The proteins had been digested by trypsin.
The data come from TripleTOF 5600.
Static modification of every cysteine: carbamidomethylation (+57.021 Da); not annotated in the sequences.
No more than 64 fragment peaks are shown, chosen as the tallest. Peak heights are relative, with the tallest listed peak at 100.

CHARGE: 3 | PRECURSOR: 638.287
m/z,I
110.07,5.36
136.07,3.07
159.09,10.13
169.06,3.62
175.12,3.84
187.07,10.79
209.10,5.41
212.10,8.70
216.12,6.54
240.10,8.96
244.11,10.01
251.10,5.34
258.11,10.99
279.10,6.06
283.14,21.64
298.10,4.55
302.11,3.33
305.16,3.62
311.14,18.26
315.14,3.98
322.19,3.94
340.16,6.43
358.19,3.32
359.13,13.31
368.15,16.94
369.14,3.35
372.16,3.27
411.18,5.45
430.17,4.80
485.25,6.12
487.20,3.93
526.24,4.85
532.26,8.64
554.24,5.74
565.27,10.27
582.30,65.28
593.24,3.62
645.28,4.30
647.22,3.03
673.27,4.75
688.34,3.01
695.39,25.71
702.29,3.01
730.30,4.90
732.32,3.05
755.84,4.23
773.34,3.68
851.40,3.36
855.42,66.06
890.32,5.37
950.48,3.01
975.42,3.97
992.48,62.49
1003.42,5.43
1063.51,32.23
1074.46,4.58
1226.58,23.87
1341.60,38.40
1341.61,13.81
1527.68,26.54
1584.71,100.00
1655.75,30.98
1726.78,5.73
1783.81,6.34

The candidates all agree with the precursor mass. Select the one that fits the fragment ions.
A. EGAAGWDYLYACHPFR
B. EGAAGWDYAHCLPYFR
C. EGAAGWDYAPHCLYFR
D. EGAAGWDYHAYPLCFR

(B)
Number of matched b and y ions: 13 for A, 18 for B, 15 for C and 14 for D.

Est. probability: 0.99
Labelled peaks:
mz,ion
110.07,Imm-H
136.07,Imm-Y
159.09,Imm-W
169.06,b2-H2O
175.12,y1
187.07,b2
209.10,int. AH
216.12,int. GW-CO
240.10,b3-H2O
244.11,int. GW
251.10,int. DY-CO
258.11,b3
279.10,int. DY
283.14,y4-NH3²⁺
298.10,int. HC
302.11,int. WD
305.16,y2-NH3
311.14,b4-H2O
322.19,y2
359.13,int. GWD
368.15,b5-H2O
369.14,int. AHC
372.16,int. YAH
411.18,int. HCL
430.17,int. AGWD
485.25,y3
487.20,int. DYAH
532.26,y8²⁺
554.24,b6-H2O
565.27,y4-NH3
582.30,y4
695.39,y5
755.84,y11-NH3²⁺
855.42,y6
992.48,y7
1063.51,y8
1226.58,y9
1341.60,y10
1527.68,y11
1584.71,y12
1655.75,y13
1726.78,y14
1783.81,y15